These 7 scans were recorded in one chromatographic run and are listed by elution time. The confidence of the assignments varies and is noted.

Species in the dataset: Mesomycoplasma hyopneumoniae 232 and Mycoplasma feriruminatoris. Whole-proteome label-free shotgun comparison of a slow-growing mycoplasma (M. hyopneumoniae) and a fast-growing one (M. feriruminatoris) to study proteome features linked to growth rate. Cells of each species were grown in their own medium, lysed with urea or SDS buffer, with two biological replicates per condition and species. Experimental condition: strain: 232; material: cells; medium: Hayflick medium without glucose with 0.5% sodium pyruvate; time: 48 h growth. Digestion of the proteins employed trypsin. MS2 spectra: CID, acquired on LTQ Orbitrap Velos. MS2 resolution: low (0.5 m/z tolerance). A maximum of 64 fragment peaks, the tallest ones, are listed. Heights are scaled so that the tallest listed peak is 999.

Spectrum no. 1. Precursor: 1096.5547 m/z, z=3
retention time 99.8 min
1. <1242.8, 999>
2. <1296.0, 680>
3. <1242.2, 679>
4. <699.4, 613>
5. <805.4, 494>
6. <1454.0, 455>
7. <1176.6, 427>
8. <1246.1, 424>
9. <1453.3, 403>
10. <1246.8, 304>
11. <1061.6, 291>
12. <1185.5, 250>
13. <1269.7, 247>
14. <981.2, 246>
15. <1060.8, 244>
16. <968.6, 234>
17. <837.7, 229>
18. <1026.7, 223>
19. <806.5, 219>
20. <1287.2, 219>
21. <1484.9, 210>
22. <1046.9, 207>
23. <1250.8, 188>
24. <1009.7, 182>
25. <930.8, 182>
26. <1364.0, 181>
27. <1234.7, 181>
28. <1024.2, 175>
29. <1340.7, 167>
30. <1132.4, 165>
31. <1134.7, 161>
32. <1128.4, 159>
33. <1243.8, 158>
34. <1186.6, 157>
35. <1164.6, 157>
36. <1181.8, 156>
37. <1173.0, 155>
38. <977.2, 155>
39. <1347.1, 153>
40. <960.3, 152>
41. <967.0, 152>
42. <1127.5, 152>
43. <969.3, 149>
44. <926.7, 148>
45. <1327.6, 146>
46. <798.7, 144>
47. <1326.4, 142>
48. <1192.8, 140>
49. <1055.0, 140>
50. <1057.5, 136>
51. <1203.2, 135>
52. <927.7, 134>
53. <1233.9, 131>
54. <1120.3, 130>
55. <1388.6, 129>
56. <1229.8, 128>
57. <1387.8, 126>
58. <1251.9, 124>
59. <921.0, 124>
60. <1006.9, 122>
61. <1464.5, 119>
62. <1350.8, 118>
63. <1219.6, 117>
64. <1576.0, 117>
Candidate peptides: {"VDIELEAILEN(+0.98)SQENKVDLSELPANFNDK": "20%", "VDIELEAILENSQEN(+0.98)KVDLSELPANFNDK": "5%", "anything else": "75%"}
Peaks accounted for (best match): 805.4 (y7); 1134.7 (y10); 981.2 (y17^2+); 1203.2 (y21^2+); 699.4 (b6); 1327.6 (b12); 1185.5 (b21^2+); 1242.2 (b22^2+); 1326.4 (b24^2+); 1176.6 (b21-H2O^2+); 806.5 (y7 isotope)

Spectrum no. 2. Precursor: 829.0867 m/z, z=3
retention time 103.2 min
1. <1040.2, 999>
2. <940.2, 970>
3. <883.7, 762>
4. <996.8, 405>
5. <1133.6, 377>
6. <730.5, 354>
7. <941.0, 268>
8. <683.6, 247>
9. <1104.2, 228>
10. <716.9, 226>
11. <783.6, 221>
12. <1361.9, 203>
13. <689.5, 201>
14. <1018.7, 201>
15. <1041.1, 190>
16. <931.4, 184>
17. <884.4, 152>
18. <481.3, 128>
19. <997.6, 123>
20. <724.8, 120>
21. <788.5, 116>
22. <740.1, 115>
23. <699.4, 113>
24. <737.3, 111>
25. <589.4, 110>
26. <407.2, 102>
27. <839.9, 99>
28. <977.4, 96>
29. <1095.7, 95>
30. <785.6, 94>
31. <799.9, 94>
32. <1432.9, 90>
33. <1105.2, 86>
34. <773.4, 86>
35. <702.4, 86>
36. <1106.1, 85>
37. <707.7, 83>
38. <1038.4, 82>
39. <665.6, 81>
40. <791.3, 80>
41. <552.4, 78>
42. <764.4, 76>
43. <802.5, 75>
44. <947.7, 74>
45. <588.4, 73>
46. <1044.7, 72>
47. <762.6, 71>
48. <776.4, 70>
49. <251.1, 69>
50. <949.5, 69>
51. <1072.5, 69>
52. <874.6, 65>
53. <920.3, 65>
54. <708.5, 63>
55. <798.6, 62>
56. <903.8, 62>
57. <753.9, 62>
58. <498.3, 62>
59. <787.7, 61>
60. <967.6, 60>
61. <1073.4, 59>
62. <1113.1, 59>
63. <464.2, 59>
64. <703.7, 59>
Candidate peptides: {"N(+0.98)YQSLLEASLSSDRFPVTSLEK": "85%", "NYQ(+0.98)SLLEASLSSDRFPVTSLEK": "5%", "NYQSLLEASLSSDRFPVTSLEK via the M+1 peak": "5%"}
Formula: C109H173N27O39
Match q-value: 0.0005
Protein match: Oligopeptidase F (pepF, Q600D5)
Peaks accounted for (best match): 773.4 (y7); 683.6 (y12^2+); 740.1 (y13^2+); 883.7 (y16^2+); 940.2 (y17^2+); 996.8 (y18^2+); 1040.2 (y19^2+); 1104.2 (y20^2+); 407.2 (b3); 874.6 (y16-H2O^2+); 702.4 (b6-H2O); 251.1 (a2); 589.4 (y16^3+ or b5-H2O); 783.6 (y14^2+ or b14^2+)

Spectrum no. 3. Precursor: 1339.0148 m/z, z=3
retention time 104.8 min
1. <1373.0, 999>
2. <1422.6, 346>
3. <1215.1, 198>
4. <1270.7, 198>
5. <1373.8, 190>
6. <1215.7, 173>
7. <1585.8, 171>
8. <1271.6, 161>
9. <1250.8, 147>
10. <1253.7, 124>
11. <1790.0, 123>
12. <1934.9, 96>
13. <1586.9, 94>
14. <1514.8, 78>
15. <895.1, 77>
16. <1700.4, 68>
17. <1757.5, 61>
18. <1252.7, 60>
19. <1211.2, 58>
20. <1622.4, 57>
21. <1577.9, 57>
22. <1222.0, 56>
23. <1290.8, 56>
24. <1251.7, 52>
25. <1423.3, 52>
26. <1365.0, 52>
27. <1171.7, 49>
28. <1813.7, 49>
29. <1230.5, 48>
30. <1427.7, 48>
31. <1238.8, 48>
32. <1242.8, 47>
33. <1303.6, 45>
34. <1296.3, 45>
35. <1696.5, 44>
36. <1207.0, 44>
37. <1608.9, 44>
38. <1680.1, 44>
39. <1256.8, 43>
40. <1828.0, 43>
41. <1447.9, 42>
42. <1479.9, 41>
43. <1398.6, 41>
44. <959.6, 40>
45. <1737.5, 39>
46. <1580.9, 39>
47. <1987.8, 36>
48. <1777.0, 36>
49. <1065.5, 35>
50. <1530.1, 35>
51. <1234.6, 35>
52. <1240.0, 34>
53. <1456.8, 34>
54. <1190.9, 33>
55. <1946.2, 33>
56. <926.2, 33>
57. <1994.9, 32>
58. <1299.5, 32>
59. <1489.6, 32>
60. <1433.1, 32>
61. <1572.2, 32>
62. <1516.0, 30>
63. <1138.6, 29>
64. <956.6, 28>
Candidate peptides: {"LDQGNETNWIVPFAPGSAISQPN(+0.98)PQNPANNQVLIELK": "60%", "LDQGNETNWIVPFAPGSAISQPNPQN(+0.98)PANNQVLIELK": "15%", "LDQGNETNWIVPFAPGSAISQ(+0.98)PNPQNPANNQVLIELK": "5%", "anything else": "20%"}
Peaks accounted for (best match): 956.6 (y8); 1238.8 (y11); 1577.9 (y14); 1790.0 (y16); 959.6 (y17^2+); 1138.6 (y21^2+); 1215.7 (y23^2+); 1373.0 (y26^2+); 1422.6 (y27^2+); 1680.1 (y31^2+); 1171.7 (b10); 1270.7 (b11); 1514.8 (b13); 1585.8 (b14); 1757.5 (b33^2+); 1934.9 (b36^2+); 1252.7 (b11-H2O); 1253.7 (b11-NH3); 1240.0 (y11 isotope); 1271.6 (b11 isotope); 1586.9 (b14 isotope)

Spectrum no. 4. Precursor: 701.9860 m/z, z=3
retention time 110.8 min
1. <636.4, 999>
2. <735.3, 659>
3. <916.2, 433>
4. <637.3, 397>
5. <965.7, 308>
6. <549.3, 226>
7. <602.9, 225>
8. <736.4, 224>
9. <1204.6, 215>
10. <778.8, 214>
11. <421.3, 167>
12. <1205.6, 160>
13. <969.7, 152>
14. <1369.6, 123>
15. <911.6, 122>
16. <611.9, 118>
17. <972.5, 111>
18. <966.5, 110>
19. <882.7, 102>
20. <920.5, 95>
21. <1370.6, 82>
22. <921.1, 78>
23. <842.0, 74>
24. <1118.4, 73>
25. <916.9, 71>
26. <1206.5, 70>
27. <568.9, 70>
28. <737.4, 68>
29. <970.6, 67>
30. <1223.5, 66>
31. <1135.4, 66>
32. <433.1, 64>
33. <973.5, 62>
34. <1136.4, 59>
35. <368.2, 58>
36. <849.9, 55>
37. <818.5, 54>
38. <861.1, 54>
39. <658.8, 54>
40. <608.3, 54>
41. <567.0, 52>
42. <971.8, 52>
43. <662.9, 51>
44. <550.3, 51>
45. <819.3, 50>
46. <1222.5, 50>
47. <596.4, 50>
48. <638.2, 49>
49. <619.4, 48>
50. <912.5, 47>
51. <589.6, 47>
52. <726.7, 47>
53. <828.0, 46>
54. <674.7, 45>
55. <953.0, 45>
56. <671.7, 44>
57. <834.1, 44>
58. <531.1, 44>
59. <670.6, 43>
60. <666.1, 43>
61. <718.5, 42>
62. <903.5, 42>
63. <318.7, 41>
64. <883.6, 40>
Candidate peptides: {"YTWYDNEYSFVSQFVR": "99%"}
Formula: C100H130N22O29
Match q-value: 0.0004
Protein match: Glyceraldehyde-3-phosphate dehydrogenase (gap, Q602B4)
Peptide ends: one end was not made by the enzyme
Peaks accounted for: 421.3 (y3); 549.3 (y4); 636.4 (y5); 882.7 (y7); 969.7 (y8); 567.0 (y9^2+); 920.5 (y14^2+); 972.5 (b7); 1135.4 (b8); 1222.5 (b9); 611.9 (b9^2+); 1369.6 (b10); 778.8 (b12^2+); 916.2 (b14^2+); 965.7 (b15^2+); 619.4 (y5-NH3); 718.5 (y6-NH3); 911.6 (y14-H2O^2+); 1204.6 (b9-H2O); 602.9 (b9-H2O^2+); 735.3 (y6 or b11^2+); 550.3 (y4 isotope); 637.3 (y5 isotope); 883.6 (y7 isotope); 970.6 (y8 isotope); 973.5 (b7 isotope); 1136.4 (b8 isotope); 1205.6 (b9-H2O isotope); 1370.6 (b10 isotope)

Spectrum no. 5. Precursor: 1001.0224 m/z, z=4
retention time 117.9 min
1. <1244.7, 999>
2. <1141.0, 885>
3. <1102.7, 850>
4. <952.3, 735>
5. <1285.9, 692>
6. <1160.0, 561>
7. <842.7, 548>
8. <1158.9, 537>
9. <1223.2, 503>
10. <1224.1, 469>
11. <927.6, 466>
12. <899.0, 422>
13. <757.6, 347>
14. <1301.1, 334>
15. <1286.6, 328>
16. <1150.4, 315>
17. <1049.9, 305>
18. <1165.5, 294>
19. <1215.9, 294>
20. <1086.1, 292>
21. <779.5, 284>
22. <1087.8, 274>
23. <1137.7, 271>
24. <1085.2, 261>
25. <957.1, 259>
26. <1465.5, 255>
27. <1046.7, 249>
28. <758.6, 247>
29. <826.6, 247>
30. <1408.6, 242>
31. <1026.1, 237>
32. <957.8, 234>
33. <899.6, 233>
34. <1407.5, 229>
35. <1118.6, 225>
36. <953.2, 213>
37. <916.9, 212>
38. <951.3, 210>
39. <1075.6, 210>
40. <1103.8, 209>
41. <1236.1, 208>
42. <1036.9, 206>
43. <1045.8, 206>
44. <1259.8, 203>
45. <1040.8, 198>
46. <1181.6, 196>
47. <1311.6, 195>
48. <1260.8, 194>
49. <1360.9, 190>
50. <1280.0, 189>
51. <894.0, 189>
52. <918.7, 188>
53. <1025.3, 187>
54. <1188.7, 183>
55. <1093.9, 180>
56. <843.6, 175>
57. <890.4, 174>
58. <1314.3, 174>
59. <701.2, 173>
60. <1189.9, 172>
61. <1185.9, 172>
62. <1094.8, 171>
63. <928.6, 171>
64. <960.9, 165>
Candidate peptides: {"YRGVNPTQGVISQLGLIDSVAFKPSIAN(+0.98)FTSDYQSVK": "55%", "YRGVNPTQGVISQLGLIDSVAFKPSIANFTSDYQ(+0.98)SVK": "15%", "anything else": "30%"}
Peaks accounted for (best match): 927.6 (y8); 779.5 (y14^2+); 1045.8 (y19^2+); 1160.0 (y21^2+); 1244.7 (y23^2+); 1301.1 (y24^2+); 1408.6 (y26^2+); 1465.5 (y27^2+); 701.2 (b13^2+); 757.6 (b14^2+); 842.7 (b16^2+); 899.0 (b17^2+); 1049.9 (b20^2+); 1085.2 (b21^2+); 1158.9 (b22^2+); 1285.9 (b36^3+); 1040.8 (b20-H2O^2+); 928.6 (y8 isotope)

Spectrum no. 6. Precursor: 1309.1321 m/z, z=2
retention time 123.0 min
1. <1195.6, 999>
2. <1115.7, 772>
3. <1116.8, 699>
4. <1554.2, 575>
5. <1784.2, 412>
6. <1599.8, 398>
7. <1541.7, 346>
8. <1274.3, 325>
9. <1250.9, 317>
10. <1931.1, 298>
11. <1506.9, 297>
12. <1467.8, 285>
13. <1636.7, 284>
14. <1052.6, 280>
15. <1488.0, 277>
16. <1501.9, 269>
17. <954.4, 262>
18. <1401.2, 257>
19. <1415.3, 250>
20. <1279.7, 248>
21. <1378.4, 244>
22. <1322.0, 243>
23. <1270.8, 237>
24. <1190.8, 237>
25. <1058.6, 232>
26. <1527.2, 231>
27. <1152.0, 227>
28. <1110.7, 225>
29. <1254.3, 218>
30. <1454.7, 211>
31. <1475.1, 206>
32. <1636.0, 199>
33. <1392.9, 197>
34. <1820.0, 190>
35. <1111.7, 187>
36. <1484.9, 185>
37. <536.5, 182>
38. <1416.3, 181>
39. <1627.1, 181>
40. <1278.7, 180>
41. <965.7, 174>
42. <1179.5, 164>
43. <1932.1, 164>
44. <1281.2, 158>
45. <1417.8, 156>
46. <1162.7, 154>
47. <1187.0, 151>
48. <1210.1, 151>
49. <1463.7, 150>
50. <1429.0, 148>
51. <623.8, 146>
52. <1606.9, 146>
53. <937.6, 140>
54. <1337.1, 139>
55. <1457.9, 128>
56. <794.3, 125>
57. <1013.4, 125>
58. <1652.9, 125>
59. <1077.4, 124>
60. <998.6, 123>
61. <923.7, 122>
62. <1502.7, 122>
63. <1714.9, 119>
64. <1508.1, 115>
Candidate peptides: {"NLPFSQFFEN(+0.98)NYPDYGFYIIK": "55%", "NLPFSQFFENN(+0.98)YPDYGFYIIK": "20%", "anything else": "25%"}
Peaks accounted for (best match): 536.5 (y4); 1115.7 (y9); 1278.7 (y10); 1392.9 (y11); 1636.7 (y13); 1784.2 (y14); 1931.1 (y15); 1195.6 (y19^2+); 1110.7 (b9); 1599.8 (b13); 1714.9 (b14); 1484.9 (b12-H2O); 1111.7 (b9 isotope); 1932.1 (y15 isotope)

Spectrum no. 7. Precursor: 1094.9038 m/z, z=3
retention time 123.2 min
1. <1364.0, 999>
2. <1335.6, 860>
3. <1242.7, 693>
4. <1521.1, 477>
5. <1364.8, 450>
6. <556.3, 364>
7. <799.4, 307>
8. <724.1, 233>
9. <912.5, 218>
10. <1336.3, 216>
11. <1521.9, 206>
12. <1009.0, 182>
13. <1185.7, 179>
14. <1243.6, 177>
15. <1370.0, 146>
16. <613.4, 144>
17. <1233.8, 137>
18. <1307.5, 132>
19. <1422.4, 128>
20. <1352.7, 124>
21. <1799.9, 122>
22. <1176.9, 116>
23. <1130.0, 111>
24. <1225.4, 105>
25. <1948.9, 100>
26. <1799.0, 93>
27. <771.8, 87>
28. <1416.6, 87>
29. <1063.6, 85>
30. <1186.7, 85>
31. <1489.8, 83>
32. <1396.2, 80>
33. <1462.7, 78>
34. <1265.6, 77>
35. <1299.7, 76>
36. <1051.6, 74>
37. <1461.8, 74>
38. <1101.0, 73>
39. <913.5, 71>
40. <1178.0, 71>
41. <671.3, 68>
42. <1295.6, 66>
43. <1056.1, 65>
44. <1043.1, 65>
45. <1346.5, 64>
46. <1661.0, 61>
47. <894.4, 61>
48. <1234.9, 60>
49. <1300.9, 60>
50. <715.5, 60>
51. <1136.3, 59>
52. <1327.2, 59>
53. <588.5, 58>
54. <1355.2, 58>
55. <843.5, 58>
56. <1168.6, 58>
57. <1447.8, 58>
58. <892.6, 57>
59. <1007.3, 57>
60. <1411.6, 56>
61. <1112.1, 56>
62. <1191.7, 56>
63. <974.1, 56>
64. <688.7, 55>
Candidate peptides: {"IQPTNFTQDYAHISAILQN(+0.98)TIIWGPPGTGK": "65%", "IQPTNFTQDYAHISAILQ(+0.98)NTIIWGPPGTGK": "20%", "anything else": "15%"}
Protein match: ABC transporter ATP binding protein (mhp611, Q5ZZU6)
Peaks accounted for (best match): 556.3 (y6); 613.4 (y7); 799.4 (y8); 912.5 (y9); 1422.4 (y26^2+); 1521.1 (y28^2+); 1416.6 (b12); 1130.0 (b20^2+); 1242.7 (b22^2+); 1335.6 (b23^2+); 1364.0 (b24^2+); 1489.8 (b27^2+); 894.4 (y9-H2O); 1352.7 (y13-NH3); 1233.8 (b22-H2O^2+); 1355.2 (b24-H2O^2+); 1176.9 (y22^2+ or b21-H2O^2+)